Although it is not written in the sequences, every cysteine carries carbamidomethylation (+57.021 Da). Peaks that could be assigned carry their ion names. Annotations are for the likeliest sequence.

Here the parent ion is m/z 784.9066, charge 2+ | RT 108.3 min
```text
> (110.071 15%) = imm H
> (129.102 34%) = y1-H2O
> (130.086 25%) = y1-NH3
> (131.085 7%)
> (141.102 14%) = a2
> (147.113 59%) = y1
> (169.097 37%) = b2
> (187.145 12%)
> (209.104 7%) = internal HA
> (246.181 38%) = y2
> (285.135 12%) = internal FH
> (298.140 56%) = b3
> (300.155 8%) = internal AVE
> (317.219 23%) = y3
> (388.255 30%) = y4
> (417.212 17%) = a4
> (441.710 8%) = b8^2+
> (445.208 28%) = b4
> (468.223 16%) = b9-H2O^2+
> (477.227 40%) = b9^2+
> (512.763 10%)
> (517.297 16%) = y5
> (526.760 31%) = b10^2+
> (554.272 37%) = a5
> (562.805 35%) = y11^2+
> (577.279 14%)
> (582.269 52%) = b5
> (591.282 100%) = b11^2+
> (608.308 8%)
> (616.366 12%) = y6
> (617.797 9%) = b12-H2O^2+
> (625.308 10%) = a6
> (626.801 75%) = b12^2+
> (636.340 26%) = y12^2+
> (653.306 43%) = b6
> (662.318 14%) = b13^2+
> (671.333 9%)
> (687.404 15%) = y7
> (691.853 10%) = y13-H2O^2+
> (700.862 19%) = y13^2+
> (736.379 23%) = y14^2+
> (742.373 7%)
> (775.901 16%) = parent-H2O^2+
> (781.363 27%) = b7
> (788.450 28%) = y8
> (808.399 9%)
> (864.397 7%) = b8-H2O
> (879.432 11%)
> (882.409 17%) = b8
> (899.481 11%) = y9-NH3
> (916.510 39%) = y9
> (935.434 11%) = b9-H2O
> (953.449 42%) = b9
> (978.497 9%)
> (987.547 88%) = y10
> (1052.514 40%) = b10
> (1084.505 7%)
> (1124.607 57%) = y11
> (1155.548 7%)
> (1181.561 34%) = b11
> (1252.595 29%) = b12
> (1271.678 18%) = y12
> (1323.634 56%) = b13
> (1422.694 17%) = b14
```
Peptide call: PAEFHAQTAVEAAVK
Confidence: 99%
Modifications: none | Molecular formula: C70H109N19O22 | Theoretical neutral mass: 1567.7995 Da | Precursor mass error: -0.5 ppm | Share of listed intensity explained: 93% | Bonds covered: 14 of 14 | From protein: Probable 2-methylcitrate dehydratase (PDH1, Q12428) | Location: 319-333 | Specificity: one end was not made by the enzyme | Residues the ladder does not order: none

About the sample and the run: The sample under study is from Saccharomyces cerevisiae. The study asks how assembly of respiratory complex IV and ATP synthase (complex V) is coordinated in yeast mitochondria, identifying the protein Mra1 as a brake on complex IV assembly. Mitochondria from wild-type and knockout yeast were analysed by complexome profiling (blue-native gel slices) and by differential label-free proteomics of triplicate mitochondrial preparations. Sample conditions: material: mitochondria. Protein digestion was performed with trypsin. Spectrometer: Orbitrap Exploris 480.